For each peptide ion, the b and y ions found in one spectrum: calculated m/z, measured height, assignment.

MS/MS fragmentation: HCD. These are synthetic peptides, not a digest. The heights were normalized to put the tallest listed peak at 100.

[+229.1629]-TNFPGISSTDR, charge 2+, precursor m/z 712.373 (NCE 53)
175.119 100 y1
290.146 8 y2
331.218 45 b1
391.194 3 y3
445.261 49 b2
478.226 2 y4
565.258 1 y5
592.329 18 b3
689.382 2 b4
735.363 1 y7
746.403 9 b5
832.416 2 y8

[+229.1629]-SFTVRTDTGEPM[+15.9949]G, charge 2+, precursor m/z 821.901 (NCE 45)
223.075 37 y2
317.202 63 b1
320.127 28 y3
461.271 7 b6(2+)
464.271 52 b2
518.785 66 b7(2+)
565.318 100 b3
569.309 5 b8(2+)
597.819 17 b9(2+)
662.341 14 b10(2+)
664.387 57 b4
710.867 5 b11(2+)
1036.562 11 b7
1194.632 4 b9

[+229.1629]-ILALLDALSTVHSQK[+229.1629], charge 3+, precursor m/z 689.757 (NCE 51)
343.254 49 b1
364.716 2 y4(2+)
376.276 26 y1
456.338 54 b2
504.334 14 y2
527.375 100 b3
591.366 38 y3
640.460 80 b4
728.425 8 y4
753.544 13 b5
827.494 1 y5
868.570 55 b6
939.608 11 b7
1052.692 1 b8

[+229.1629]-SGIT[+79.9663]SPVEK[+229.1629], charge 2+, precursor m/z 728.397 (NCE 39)
317.202 36 b1
374.224 62 b2
376.276 100 y1
487.308 51 b3
505.318 48 y2
604.387 10 y3
701.440 78 y4
788.472 46 y5

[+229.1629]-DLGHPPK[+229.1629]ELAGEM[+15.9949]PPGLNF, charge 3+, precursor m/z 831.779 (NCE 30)
166.086 4 y1
280.129 15 y2
326.684 5 b4(2+)
345.197 16 b1
375.211 2 b5(2+)
393.213 2 y3
458.281 5 b2
515.303 15 b3
547.287 17 y5
602.366 6 b7(2+)
644.340 100 y6
652.362 69 b4
666.887 14 b8(2+)
723.429 18 b9(2+)
749.414 4 b5
758.948 21 b10(2+)
787.459 14 b11(2+)
791.376 2 y7
851.980 97 b12(2+)
921.487 4 y15(2+)
925.498 95 b13(2+)
974.024 3 b14(2+)
1051.061 6 b16(2+)
1107.603 5 b17(2+)

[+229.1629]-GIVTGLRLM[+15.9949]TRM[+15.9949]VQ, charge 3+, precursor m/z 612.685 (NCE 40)
147.076 90 y1
246.145 17 y2
287.192 25 b1
400.276 90 b2
463.803 79 b7(2+)
499.344 100 b3
520.345 17 b8(2+)
593.863 17 b9(2+)
600.392 44 b4
644.386 8 b10(2+)
650.329 6 y5
657.413 100 b5
669.355 48 y11(2+)

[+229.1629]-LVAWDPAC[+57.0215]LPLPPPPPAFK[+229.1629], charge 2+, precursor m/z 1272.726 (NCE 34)
343.254 12 b1
376.276 9 y1
442.323 21 b2
513.360 24 b3
523.344 4 y2
691.434 9 y4
699.439 16 b4
788.487 29 y5
814.466 100 b5
885.540 86 y6
982.592 45 y7
1079.645 98 y8
1142.587 20 b8
1255.671 32 b9
1289.782 14 y10
1465.807 34 b11
1730.986 5 y14

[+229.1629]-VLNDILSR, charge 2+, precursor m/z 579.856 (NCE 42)
175.119 43 y1
262.151 10 y2
329.239 31 b1
375.235 7 y3
442.323 13 b2
488.319 60 y4
556.366 12 b3
603.346 4 y5
671.393 100 b4
717.389 8 y6
784.477 19 b5
830.473 18 y7
897.561 5 b6

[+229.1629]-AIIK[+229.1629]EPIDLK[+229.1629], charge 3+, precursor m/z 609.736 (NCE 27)
301.207 7 b1
376.276 7 y1
407.765 4 y5(2+)
414.291 9 b2
442.820 8 b4(2+)
489.360 51 y2
507.342 82 b5(2+)
527.375 6 b3
555.868 5 b6(2+)
604.387 32 y3
612.410 31 b7(2+)
650.916 9 y7(2+)
669.924 100 b8(2+)
707.458 12 y8(2+)
726.466 4 b9(2+)
764.000 14 y9(2+)
814.524 31 y5

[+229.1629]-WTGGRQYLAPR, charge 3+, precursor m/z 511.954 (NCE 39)
172.108 8 y3(2+)
175.119 86 y1
272.172 48 y2
343.209 59 y3
394.224 64 b5(2+)
416.250 35 b1
456.293 84 y4
458.254 28 b6(2+)
509.283 24 y9(2+)
517.297 33 b2
539.785 61 b7(2+)
559.807 49 y10(2+)
574.319 30 b3
596.327 100 b8(2+)
619.356 66 y5
631.340 44 b4
631.846 75 b9(2+)
680.372 28 b10(2+)
747.415 50 y6
1078.563 7 b7